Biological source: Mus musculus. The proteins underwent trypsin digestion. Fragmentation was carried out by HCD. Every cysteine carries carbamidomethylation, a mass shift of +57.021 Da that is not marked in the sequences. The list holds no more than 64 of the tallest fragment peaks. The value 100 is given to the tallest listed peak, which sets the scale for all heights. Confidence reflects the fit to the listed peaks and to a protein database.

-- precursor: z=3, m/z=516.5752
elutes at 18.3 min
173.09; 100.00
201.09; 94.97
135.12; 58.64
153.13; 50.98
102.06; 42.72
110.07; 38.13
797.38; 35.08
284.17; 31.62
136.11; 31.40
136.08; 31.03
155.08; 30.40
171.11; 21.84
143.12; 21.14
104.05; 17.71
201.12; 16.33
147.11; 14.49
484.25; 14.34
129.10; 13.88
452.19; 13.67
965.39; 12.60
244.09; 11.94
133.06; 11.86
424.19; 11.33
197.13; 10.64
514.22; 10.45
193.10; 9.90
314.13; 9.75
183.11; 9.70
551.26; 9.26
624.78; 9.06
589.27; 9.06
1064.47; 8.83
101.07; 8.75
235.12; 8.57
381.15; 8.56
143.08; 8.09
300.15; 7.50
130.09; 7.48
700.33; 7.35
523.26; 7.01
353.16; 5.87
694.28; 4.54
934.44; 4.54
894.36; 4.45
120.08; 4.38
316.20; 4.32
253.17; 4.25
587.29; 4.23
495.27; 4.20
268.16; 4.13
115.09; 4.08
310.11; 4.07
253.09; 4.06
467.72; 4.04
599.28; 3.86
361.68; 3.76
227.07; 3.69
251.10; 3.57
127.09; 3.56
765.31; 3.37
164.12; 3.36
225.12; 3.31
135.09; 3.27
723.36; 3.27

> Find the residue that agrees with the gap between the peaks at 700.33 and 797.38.
Subtraction gives 97.05, which matches the residue mass of proline (P) (97.05).

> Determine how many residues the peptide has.
It has 15 residues.

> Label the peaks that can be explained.
102.06 (Imm-E), 104.05 (Imm-M), 110.07 (Imm-H), 115.09 (AA-28 internal), 135.12 (y1-18), 136.11 (y1-17), 143.08 (AA internal), 143.12 (VA-28 internal), 153.13 (y1), 171.11 (VA internal), 173.09 (a2), 201.09 (b2), 235.12 (HP internal), 244.09 (AGD internal), 253.09 (DH internal), 284.17 (y2), 300.15 (b3), 310.11 (GDH internal), 314.13 (PTD internal), 381.15 (AGDH internal), 467.72 (y8^2), 484.25 (y4), 514.22 (PTDAE internal), 589.27 (y11^2), 599.28 (y5), 624.78 (y12^2), 700.33 (y6), 797.38 (y7), 934.44 (y8), 1064.47 (b11)

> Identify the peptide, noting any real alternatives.
  AEVAAGDHPTDAEMK(+6.02) 0.99

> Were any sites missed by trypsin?
No.

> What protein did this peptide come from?
Peptidyl-prolyl cis-trans isomerase FKBP4 (Fkbp4, P30416), residues 427 to 441.